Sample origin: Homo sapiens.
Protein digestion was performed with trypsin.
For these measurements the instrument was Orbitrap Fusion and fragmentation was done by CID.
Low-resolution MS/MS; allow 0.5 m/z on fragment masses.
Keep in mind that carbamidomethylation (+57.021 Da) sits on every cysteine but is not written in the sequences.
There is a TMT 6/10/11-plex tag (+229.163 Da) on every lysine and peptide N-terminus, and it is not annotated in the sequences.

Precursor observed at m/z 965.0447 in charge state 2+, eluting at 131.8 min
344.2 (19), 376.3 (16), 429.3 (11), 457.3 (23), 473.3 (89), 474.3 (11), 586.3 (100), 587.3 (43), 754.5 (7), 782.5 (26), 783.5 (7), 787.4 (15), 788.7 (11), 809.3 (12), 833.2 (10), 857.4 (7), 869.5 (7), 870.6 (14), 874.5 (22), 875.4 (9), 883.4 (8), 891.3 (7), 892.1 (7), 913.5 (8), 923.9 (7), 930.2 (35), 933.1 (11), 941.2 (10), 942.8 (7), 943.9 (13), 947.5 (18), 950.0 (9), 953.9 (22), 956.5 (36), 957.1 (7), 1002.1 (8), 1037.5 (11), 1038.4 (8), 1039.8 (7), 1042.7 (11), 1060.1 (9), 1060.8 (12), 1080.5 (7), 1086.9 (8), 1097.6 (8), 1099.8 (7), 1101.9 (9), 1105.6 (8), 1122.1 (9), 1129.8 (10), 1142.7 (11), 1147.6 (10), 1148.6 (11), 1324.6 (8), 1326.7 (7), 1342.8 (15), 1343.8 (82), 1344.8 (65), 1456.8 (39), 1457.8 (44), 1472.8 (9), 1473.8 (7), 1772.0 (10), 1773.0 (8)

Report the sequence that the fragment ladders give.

The precursor is at m/z 965.0447, its charge is 2+, and its neutral mass is 1928.075 Da.

From the C-terminus, the y series, with water plus one proton (19.018) as its origin:
y1 376.3: +357.3 = K(+229.16)
y2 473.3: +97.0 = P
y(n) 787.4: +314.1 = maybe Q + W; order not shown
y(n) 874.5: +87.1 = S
y(n) 1147.6: +273.1 = maybe C(+57.02) + L/I, or S + W; order not shown
y(n) 1343.8: +196.2 = maybe P + V; order not shown
y(n) 1472.8: +129.0 = E
Delta (MH+ - last y): 456.3 = maybe A + R, or L/I + N, or Q + V, after taking off the terminal +229.16; order not shown

The b ions, taken from the N-terminus, build up from a proton (1.007):
b1 344.2: +343.2 = N with the terminal +229.16
b2 457.3: +113.1 = L/I
b3 586.3: +129.0 = E
b5 782.5: +196.2 = maybe P + V; order not shown
b6 869.5: +87.0 = S
b8 1142.7: +273.2 = maybe C(+57.02) + L/I, or S + W; order not shown
b10 1342.8: +200.1 = maybe A + E, or L/I + S, or T + V; order not shown
b11 1456.8: +114.0 = N
Interval from the last b ion to the full peptide (MH+ less H2O): 454.3 = maybe K(+229.16) + P; order not shown

Given the precursor mass, the b ion at 869.5 and the y ion at 874.5 break bonds that are 186.1 apart: W

From these steps alone: NLE<196.2>SWS<200.1>NPK. Any L could be I.

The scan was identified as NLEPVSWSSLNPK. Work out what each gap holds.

The gap of 196.2 is PV, calculated 196.121.
The gap of 200.1 is SL, calculated 200.116.
Its calculated mass is 1928.077 Da, and the precursor gives 1928.075.

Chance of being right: 0.99
Identified fragments: b1 = 344.2 | y1 = 376.3 | a2 = 429.3 | b2 = 457.3 | y2 = 473.3 | y2+i = 474.3 | b3 = 586.3 | a5 = 754.5 | b5 = 782.5 | b5+i = 783.5 | y5 = 787.4 | y6-NH3 = 857.4 | b6 = 869.5 | y6 = 874.5 | y6+i = 875.4 | b7-H2O = 1037.5 | b7-H2O+i = 1038.4 | y7-H2O = 1042.7 | b8 = 1142.7 | y8 = 1147.6 | b10-H2O = 1324.6 | y10-NH3 = 1326.7 | b10 = 1342.8 | y10 = 1343.8 | y10+i = 1344.8 | b11 = 1456.8 | b11+i = 1457.8 | y11 = 1472.8 | y11+i = 1473.8